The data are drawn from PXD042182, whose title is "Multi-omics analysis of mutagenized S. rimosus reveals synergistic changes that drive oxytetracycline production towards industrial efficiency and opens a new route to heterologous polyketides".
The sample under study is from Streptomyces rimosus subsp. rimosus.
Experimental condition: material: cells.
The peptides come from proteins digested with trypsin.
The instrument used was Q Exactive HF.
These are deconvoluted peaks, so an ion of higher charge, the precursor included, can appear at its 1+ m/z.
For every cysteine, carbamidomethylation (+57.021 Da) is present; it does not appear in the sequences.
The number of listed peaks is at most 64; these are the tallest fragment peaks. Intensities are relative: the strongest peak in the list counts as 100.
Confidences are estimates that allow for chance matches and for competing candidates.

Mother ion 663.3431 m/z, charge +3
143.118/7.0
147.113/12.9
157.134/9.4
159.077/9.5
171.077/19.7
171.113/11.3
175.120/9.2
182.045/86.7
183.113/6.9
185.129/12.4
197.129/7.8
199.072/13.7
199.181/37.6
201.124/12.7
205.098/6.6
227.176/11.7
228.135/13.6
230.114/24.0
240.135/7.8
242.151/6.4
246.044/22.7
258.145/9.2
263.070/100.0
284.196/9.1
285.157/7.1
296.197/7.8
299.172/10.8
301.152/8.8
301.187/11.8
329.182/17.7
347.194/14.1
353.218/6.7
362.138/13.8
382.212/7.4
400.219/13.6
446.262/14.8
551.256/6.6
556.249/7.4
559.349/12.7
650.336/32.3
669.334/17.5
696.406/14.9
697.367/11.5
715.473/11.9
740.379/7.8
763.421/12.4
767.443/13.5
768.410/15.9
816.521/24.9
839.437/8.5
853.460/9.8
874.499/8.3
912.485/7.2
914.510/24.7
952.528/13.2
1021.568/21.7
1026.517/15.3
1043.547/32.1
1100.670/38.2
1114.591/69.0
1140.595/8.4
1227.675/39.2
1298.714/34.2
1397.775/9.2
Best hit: DM[Oxidation]VTGAVALAEFAHIVAEK (near certain)
Mods: oxidation on M2 | Error: -0.5 ppm | Intensity explained: 52% | Bond coverage: 15 of 18 | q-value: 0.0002 | Organism: Streptomyces rimosus | Stretches of unproven order: D1-M2, G5-A6, A17-E18
Ions assigned:
143.118/7.0 [internal-AV-CO]
147.113/12.9 [y(1)+]
157.134/9.4 [internal-AL-CO]
159.077/9.5 [internal-TG]
171.077/19.7 [?]
171.113/11.3 [internal-AV]
175.120/9.2 [?]
182.045/86.7 [?]
183.113/6.9 [internal-VT-H2O]
185.129/12.4 [internal-AL]
197.129/7.8 [?]
199.072/13.7 [b(2)-CH4SO+]
199.181/37.6 [?]
201.124/12.7 [internal-VT]
205.098/6.6 [?]
227.176/11.7 [?]
228.135/13.6 [internal-GAV]
230.114/24.0 [internal-TGA]
240.135/7.8 [?]
242.151/6.4 [internal-AVA]
246.044/22.7 [?]
258.145/9.2 [y(2)-H2O+]
263.070/100.0 [b(2)+]
284.196/9.1 [internal-VAL]
285.157/7.1 [?]
296.197/7.8 [?]
299.172/10.8 [internal-GAVA]
301.152/8.8 [?]
301.187/11.8 [?]
329.182/17.7 [y(3)-H2O+]
347.194/14.1 [y(3)+]
353.218/6.7 [?]
362.138/13.8 [b(3)+]
382.212/7.4 [?]
400.219/13.6 [?]
446.262/14.8 [y(4)+]
551.256/6.6 [?]
556.249/7.4 [?]
559.349/12.7 [y(5)+]
650.336/32.3 [?]
669.334/17.5 [?]
696.406/14.9 [y(6)+]
697.367/11.5 [?]
715.473/11.9 [?]
740.379/7.8 [?]
763.421/12.4 [y(15)++]
767.443/13.5 [y(7)+]
768.410/15.9 [?]
816.521/24.9 [?]
839.437/8.5 [?]
853.460/9.8 [?]
874.499/8.3 [?]
912.485/7.2 [?]
914.510/24.7 [y(8)+]
952.528/13.2 [?]
1021.568/21.7 [?]
1026.517/15.3 [?]
1043.547/32.1 [y(9)+]
1100.670/38.2 [?]
1114.591/69.0 [y(10)+]
1140.595/8.4 [?]
1227.675/39.2 [y(11)+]
1298.714/34.2 [y(12)+]
1397.775/9.2 [y(13)+]